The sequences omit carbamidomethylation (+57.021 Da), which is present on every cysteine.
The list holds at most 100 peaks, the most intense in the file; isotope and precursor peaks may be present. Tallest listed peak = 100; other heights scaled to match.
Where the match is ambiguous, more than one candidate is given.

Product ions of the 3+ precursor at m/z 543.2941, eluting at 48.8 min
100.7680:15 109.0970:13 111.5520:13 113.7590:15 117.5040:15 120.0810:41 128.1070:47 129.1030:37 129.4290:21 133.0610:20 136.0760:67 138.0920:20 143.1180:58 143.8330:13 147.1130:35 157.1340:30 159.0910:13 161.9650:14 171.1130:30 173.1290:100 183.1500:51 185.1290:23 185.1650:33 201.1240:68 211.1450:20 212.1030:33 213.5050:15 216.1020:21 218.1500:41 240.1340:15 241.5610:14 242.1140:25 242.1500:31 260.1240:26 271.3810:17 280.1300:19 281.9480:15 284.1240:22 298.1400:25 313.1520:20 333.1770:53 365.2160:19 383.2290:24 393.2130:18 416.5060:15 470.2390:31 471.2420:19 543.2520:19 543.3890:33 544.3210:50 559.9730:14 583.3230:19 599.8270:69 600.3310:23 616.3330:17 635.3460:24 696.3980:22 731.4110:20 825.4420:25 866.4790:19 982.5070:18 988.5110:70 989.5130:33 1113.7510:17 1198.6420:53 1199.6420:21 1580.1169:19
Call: VTGTAPIYEILHDAK
Certainty: confident, 99%
Other possibilities: none
PTMs: none
Elemental formula: C74H118N18O23
Calculated mass: 1626.8617 Da
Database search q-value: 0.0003
Precursor neutral mass: 1626.860 Da
Assigned peaks:
ion	m/z
a2	173.1290
y8	988.5110
y10++	599.8270
b2	201.1240
imm Y	136.0760
y3	333.1770
y10	1198.6420
internal-PI-CO	183.1500
y2	218.1500
y1-H2O	129.1030
y1	147.1130
y8 isotope	989.5130
y4	470.2390
internal-TGT	260.1240
y7	825.4420
internal-TGT-H2O	242.1140
y11++	635.3460
internal-TAPI	383.2290
y10++ isotope	600.3310
y6	696.3980
y10 isotope	1199.6420
internal-PI	211.1450
y5	583.3230
y4 isotope	471.2420
internal-PIYEI	616.3330
b3-H2O	240.1340

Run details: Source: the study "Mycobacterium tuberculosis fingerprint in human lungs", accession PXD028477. The study's record names Homo sapiens and Mycobacterium tuberculosis H37Rv. Sample details: material: exhaled breath condensate; extract: total protein, trypsin digest. The proteins had been digested by trypsin. The data come from Q Exactive HF-X.